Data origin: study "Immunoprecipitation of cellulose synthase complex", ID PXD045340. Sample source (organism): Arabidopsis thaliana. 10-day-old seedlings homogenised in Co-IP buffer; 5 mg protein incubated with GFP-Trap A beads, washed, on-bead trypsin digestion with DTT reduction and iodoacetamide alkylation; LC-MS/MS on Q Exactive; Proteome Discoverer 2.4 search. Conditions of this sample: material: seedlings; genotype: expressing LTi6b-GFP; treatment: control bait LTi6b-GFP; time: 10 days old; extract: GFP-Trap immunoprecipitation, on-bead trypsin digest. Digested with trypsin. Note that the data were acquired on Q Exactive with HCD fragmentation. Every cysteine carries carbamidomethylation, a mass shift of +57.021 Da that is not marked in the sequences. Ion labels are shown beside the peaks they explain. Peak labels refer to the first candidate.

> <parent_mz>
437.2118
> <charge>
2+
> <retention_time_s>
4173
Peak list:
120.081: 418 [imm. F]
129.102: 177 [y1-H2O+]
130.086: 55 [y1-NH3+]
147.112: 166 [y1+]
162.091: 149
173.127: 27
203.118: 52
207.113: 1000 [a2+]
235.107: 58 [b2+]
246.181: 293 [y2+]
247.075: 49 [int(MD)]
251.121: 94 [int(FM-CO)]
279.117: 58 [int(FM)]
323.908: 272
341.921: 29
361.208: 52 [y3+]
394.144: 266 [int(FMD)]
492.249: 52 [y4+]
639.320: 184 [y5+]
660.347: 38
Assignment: SFFMDVK - 99%
Modified residues: none
Molecular formula: C41H60N8O11S
Calculated mass: 872.4102 Da
Cleavages seen: 5 of 6
Measured neutral mass: 872.409 Da